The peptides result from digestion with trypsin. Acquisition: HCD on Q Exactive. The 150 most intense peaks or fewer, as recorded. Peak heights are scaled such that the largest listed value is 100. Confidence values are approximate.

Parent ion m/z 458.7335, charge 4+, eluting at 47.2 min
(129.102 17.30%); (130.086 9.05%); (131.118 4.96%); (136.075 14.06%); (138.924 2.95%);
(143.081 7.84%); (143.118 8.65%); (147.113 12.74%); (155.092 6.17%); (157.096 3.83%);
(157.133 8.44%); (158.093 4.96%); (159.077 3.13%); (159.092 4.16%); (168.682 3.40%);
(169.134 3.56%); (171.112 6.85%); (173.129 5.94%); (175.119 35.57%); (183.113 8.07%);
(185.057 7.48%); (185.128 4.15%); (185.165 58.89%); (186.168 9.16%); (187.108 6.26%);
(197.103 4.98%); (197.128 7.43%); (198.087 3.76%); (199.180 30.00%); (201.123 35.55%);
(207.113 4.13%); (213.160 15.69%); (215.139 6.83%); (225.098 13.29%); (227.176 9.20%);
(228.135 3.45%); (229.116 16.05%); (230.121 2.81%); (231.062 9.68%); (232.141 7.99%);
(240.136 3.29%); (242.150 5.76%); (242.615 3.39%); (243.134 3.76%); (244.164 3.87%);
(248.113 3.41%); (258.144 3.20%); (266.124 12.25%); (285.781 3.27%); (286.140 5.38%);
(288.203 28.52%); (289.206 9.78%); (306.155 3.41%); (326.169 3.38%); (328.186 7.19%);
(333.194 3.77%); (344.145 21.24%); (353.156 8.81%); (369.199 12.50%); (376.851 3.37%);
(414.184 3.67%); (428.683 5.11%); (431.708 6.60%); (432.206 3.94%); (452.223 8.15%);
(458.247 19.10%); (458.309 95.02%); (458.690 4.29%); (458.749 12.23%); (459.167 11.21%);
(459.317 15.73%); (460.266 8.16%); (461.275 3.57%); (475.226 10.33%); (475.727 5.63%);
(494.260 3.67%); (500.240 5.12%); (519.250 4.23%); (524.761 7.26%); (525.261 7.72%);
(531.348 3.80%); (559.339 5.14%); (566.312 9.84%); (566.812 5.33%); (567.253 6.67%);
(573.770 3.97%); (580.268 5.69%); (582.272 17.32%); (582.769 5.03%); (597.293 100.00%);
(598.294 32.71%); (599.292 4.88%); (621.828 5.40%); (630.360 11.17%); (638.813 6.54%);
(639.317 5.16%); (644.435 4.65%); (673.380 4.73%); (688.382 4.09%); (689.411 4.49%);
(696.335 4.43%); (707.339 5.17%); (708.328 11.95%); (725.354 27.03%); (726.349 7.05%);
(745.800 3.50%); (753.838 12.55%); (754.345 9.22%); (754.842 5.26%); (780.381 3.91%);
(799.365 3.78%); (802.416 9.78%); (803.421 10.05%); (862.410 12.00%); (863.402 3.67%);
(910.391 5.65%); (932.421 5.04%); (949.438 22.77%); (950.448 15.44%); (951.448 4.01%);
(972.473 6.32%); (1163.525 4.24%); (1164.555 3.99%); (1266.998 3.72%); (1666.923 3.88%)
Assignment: VLIDDLDVSHQPMHGR
Confidence in the match: high, 99%
PTMs: none
Monoisotopic mass: 1830.9047 Da
Share of listed intensity explained: 54%
Bond coverage: 14 of 15
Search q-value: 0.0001
Order not shown by the fragments: V1-L2
Fragment matches:
mz,ion
158.093,y1-NH3
175.119,y1
185.165,a2
186.168,a2 M+1
187.108,int VS
197.103,int SH-CO
199.180,int LI-CO
201.123,int ID-CO
213.160,b2
225.098,int SH
227.176,int LI
229.116,int ID
230.121,int ID M+1
231.062,int DD
232.141,y2
266.124,int HQ
328.186,int LDV
344.145,int IDD
353.156,int SHQ
369.199,y3
431.708,y7++
432.206,y7++ M+1
452.223,int VSHQ
475.226,y8++
475.727,y8++ M+1
500.240,y4
524.761,y9++
525.261,y9++ M+1
580.268,y5-NH3
582.272,y10++
582.769,y10++ M+1
597.293,y5
598.294,y5 M+1
599.292,y5 M+2
638.813,y11++
639.317,y11++ M+1
696.335,y12++
708.328,y6-NH3
725.354,y6
753.838,y13++
754.345,y13++ M+1
754.842,y13++ M+2
862.410,y7
932.421,y8-NH3
949.438,y8
950.448,y8 M+1
951.448,y8 M+2
1163.525,y10